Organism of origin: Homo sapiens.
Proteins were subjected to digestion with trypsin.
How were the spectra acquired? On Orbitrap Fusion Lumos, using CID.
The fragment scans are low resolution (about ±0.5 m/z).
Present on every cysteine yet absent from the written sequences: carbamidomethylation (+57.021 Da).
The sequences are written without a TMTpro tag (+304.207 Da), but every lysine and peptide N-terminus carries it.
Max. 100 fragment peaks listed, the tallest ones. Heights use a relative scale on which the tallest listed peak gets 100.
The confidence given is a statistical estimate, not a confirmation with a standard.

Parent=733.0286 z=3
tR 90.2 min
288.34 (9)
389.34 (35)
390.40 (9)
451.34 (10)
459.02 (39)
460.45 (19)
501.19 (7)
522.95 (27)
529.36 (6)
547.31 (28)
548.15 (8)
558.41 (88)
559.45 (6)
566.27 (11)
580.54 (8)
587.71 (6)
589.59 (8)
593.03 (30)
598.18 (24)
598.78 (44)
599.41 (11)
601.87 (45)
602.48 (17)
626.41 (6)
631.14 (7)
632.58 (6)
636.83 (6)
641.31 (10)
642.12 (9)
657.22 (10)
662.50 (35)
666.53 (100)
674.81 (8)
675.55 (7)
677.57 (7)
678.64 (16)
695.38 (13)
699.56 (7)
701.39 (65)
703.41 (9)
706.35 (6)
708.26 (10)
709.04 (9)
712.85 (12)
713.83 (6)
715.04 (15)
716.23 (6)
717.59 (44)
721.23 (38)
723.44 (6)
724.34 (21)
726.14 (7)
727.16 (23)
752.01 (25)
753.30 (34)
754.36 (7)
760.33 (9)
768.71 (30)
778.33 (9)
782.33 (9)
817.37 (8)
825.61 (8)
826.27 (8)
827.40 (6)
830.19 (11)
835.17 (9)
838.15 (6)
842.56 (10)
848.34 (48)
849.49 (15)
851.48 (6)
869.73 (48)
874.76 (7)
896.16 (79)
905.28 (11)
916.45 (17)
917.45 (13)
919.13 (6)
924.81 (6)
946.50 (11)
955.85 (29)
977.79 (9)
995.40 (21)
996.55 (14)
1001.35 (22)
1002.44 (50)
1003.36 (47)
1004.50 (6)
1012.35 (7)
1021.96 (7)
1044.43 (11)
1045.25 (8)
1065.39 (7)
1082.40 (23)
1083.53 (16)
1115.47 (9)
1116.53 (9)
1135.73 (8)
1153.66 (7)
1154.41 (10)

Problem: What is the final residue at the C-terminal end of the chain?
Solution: R, that is, arginine.

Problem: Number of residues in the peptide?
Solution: A total of 17 residues.

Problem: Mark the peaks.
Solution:
- 288.34: y2+
- 389.34: y3+
- 390.40: y3+ isotope
- 460.45: y4+
- 529.36: y5-H2O+
- 547.31: y5+
- 548.15: y5+ isotope
- 593.03: b8-H2O++
- 601.87: b8++
- 641.31: y12++
- 662.50: y6+
- 666.53: b9-H2O++
- 675.55: b9++
- 727.16: prec-H2O+++
- 753.30: b4+
- 754.36: b4+ isotope
- 768.71: b11++
- 848.34: y8+
- 849.49: y8+ isotope
- 869.73: b13++
- 896.16: b14-H2O++
- 905.28: b14++
- 916.45: b5+
- 917.45: b5+ isotope
- 995.40: y9+
- 996.55: y9+ isotope
- 1044.43: b6+
- 1045.25: b6+ isotope
- 1082.40: y10+
- 1083.53: y10+ isotope
- 1115.47: b7+
- 1153.66: y11+

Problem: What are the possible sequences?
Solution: {"YGDLYQASFDADSATLR": "99%"}